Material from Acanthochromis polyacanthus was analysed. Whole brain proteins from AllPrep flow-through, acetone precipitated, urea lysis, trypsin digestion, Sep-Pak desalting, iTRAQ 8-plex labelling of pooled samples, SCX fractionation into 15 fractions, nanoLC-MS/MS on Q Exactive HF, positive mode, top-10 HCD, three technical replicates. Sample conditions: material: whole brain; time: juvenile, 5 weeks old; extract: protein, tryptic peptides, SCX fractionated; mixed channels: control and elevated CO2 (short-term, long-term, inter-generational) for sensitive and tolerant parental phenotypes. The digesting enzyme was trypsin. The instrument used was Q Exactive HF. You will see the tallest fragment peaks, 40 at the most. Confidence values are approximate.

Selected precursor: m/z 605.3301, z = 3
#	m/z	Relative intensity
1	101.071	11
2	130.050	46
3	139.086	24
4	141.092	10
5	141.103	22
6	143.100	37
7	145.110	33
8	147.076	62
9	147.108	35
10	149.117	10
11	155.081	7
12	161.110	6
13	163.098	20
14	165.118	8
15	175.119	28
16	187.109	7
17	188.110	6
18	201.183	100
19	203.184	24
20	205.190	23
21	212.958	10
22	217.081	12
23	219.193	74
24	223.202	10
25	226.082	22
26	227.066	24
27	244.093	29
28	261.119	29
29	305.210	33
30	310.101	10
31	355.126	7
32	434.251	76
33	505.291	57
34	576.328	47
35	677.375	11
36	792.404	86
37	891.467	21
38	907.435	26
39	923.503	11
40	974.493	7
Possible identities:
  [iTRAQ8plex]-EAATDVTK[iTRAQ8plex]ENQ, confident
Modifications: an iTRAQ 8-plex tag on the N-terminus and an iTRAQ 8-plex tag on K8 | Chemical formula: C62[13C]14H128N20[15N]2O28 | Mass error: +0.3 ppm | Bond coverage: 8 of 10 | Neutral mass: 1812.968 Da
Interpreted peaks: 147.076 is y1, 261.119 is y2, 923.503 is y5, 434.251 is b1, 505.291 is b2, 576.328 is b3, 677.375 is b4, 792.404 is b5, 891.467 is b6, 130.050 is y1-NH3, 244.093 is y2-NH3, 974.493 is b7-H2O, 217.081 is int(TD), 101.071 is imm Q, 305.210 is cleaved tag